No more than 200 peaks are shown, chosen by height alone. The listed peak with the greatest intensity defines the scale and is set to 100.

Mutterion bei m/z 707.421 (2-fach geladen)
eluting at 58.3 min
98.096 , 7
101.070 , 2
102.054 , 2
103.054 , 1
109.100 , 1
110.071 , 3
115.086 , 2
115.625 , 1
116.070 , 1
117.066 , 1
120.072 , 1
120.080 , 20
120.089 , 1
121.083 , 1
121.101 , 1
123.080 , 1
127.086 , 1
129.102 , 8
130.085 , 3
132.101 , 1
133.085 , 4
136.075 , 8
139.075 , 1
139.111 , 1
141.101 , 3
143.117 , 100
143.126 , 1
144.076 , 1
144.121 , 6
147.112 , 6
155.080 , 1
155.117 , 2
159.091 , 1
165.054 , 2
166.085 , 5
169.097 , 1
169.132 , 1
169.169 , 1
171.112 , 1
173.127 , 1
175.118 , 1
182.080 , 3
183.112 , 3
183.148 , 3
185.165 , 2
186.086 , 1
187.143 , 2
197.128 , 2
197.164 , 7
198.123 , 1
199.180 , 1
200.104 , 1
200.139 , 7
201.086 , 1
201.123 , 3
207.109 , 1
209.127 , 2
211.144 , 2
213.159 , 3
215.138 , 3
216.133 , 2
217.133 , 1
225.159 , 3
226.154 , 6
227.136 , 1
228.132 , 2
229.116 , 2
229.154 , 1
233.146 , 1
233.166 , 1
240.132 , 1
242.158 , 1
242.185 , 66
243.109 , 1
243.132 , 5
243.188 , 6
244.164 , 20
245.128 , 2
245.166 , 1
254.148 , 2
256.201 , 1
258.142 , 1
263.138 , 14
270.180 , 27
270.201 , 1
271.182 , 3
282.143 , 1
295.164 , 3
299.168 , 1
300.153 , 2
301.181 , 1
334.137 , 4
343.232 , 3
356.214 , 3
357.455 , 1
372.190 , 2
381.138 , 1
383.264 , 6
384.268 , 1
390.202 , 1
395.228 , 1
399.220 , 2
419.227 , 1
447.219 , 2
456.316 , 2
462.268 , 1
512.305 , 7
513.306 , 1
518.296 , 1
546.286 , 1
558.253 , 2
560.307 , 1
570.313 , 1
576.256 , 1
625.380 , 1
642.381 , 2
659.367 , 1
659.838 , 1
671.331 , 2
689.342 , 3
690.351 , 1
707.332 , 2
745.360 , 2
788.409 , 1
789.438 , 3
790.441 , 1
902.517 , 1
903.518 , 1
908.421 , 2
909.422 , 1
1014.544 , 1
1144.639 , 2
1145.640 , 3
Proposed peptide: [+57.0215]-IVLELFADIVPK
Est. probability: 75%
Measured neutral mass: 1412.827 Da
Explained peaks:
mz,ion
147.112,y1 +K
244.164,y2 +P
343.232,y3 +V
456.316,y4 +I
642.381,y6 +AD
789.438,y7 +F
395.228,y7^2
902.517,y8 +L
1144.639,y10 +LE
171.112,b1 +[+57.0215]-I
270.180,b2 +V
383.264,b3 +L
512.305,b4 +E
625.380,b5 +L
129.102,y1-H2O
130.085,y1-NH3
226.154,y2-H2O
227.136,y2-NH3
1014.544,y9-NH3
143.117,a1
242.185,a2
169.132,VP-CO internal
185.165,VL-CO internal
197.128,VP internal
201.123,DI-CO internal
213.159,VL internal
215.138,LE-CO internal
229.116,DI internal
243.132,LE internal
300.153,ADI internal
334.137,FAD internal
356.214,LEL internal
372.190,ELF-H2O internal
390.202,ELF internal
399.220,ADIV internal
447.219,LFAD internal
102.054,imm(E)
120.080,imm(F)
121.083,imm(F) iso1
144.121,a1 iso1
243.188,a2 iso1
245.166,y2 iso1
271.182,b2 iso1
384.268,b3 iso1
513.306,b4 iso1
790.441,y7 iso1
903.518,y8 iso1
1145.640,y10 iso1

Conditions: Digested with trypsin. Fragmented using HCD.